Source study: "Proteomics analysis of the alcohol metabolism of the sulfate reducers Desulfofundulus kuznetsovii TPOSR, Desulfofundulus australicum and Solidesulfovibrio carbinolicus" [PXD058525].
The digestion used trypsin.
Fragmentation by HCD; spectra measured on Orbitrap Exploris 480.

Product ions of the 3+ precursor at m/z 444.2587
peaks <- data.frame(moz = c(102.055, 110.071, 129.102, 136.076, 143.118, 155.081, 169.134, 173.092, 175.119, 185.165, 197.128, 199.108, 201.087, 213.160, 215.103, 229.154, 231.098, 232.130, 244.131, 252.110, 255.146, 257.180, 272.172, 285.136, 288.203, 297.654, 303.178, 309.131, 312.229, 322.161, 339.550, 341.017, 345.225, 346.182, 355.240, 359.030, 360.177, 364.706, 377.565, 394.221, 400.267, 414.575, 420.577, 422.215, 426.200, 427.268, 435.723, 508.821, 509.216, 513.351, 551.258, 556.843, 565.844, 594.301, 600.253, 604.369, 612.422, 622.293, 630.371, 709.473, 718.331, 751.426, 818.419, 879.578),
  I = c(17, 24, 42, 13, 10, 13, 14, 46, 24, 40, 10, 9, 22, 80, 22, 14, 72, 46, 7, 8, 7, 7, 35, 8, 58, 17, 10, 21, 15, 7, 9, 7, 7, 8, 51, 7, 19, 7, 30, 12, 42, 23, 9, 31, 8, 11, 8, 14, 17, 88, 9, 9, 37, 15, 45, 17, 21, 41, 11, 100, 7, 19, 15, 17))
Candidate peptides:
1) AEGGHGIPVIKPR: firm, 99%
Modifications: none | Chemical formula: C59H99N19O16 | Calculated mass: 1329.7517 Da | Mass error: +1.9 ppm | Explained intensity: 59% | Backbone bonds with an ion: 11 of 12 | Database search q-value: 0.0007 | Termini: one end was not made by the enzyme
Peak labels: 175.119 y1, 272.172 y2, 400.267 y3, 513.351 y4, 257.180 y4++, 612.422 y5, 709.473 y6, 355.240 y6++, 879.578 y8, 508.821 y9++, 565.844 y11++, 377.565 y11+++, 630.371 y12++, 420.577 y12+++, 201.087 b2, 509.216 b6, 622.293 b7, 360.177 b8++, 818.419 b9, 255.146 y2-NH3, 173.092 a2, 594.301 a7, 169.134 internal PV-CO, 185.165 internal VI-CO, 197.128 internal PV, 213.160 internal VI, 252.110 internal GGH, 309.131 internal GGHG, 102.055 imm(E), 110.071 imm(H)